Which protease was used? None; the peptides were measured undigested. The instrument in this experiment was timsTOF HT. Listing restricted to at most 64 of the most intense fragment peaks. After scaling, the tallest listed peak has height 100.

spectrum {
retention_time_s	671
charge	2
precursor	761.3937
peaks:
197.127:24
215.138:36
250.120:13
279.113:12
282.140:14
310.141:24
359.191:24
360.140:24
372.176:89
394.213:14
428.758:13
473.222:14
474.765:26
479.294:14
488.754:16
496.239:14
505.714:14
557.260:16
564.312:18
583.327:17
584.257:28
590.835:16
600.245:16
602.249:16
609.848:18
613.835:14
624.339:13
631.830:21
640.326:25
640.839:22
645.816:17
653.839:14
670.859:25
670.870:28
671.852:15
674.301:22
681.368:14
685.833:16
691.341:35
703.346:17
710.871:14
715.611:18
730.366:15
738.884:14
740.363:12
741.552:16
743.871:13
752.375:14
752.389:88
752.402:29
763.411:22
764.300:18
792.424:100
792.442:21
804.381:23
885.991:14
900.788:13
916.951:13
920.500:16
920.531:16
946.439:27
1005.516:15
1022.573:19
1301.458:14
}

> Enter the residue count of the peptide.
13 amino acid residues.

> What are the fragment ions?
496.239 = y4 | 624.339 = y5 +K | 792.424 = y7 +PA | 920.531 = y8 +K | 640.326 = y11++ +EET | 372.176 = b3 +EIE | 730.366 = b6 +ETK | 564.312 = b10++ | 613.835 = b11++ +V | 670.859 = b12++ +N | 584.257 = b5-H2O | 215.138 = a2 | 752.389 = prec-H2O++ | 359.191 = int. ETK | 360.140 = int. EET | 473.222 = int. IEET

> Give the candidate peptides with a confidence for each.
{"EIEETKPAKTVNY": "99%"}